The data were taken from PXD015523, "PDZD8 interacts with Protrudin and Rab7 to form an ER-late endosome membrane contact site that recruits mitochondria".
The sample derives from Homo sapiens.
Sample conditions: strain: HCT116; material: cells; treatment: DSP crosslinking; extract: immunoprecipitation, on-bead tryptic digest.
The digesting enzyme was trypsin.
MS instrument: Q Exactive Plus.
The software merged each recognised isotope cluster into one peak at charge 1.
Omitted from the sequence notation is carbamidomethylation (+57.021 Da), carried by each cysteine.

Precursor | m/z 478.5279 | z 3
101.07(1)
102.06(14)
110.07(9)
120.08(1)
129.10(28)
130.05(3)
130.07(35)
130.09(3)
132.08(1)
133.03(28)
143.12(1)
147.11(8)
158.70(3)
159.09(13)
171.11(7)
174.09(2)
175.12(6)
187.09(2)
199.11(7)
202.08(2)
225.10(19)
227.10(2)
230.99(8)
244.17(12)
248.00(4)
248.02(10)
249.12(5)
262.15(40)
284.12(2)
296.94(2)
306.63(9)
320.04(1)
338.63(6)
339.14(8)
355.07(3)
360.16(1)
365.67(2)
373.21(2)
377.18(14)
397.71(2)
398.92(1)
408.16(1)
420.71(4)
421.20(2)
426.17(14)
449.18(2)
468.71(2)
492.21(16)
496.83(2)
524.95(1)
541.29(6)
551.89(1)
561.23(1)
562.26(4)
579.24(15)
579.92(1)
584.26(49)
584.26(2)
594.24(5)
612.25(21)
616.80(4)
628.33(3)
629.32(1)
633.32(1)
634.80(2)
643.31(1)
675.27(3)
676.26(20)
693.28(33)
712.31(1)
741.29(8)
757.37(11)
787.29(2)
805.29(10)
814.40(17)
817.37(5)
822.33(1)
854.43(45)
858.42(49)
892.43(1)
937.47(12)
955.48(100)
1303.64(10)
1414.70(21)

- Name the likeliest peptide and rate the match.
  SHNSWENSDDSR
ID confidence: near certain
Next best: none in contention

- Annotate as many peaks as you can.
  immonium E 102.06
immonium H 110.07
immonium W 159.09
y(1) 175.12
b(2) 225.10
y(2) 262.15
b(5)(2+) 306.63
y(6)-NH3(2+) 338.63
b(3) 339.14
y(3)-NH3 360.16
y(3) 377.18
b(4)-H2O 408.16
b(4) 426.17
y(4) 492.21
y(5)-H2O 561.23
y(5) 579.24
a(5) 584.26
b(5)-H2O 594.24
b(5) 612.25
y(6)-H2O 675.27
y(6)-NH3 676.26
y(6) 693.28
b(6) 741.29
y(7)-NH3 805.29
y(7) 822.33